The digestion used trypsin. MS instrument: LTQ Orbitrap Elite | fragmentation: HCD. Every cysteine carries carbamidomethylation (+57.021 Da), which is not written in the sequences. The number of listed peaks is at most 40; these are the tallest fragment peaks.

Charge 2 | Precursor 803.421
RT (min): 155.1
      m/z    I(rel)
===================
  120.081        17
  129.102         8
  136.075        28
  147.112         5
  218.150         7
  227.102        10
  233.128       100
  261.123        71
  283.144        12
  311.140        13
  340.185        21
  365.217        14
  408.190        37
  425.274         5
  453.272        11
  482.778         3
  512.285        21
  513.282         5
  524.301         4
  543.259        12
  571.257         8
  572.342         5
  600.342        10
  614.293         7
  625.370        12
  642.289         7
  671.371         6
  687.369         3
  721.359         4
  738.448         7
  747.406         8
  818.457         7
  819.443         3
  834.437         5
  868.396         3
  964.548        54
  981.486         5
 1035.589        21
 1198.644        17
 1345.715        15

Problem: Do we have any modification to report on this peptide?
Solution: None to report.

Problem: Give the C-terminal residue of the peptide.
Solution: It is lysine (K).

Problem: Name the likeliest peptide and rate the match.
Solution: PYFYAPELLFFAK (very high)

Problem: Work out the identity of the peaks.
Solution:
  233.128 a2
  261.123 b2
  964.548 y8
  408.190 b3
  136.075 imm Y
  340.185 int PEL
  512.285 y4
  1035.589 y9
  1198.644 y10
  120.081 imm F
  1345.715 y11
  365.217 y3
  311.140 int YF
  543.259 a4
  283.144 int YF-CO
  625.370 y5
  453.272 int PELL
  227.102 int PE
  600.342 int PELLF
  571.257 b4
  747.406 int PELLFF
  129.102 y1-H2O
  738.448 y6
  218.150 y2
  642.289 b5
  614.293 a5
  147.112 y1
  868.396 b7
  482.778 y8++

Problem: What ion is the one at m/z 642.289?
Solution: Ion: b5. m/z: 642.289. Corresponds to the first 5 residues (PYFYA), charge 1+.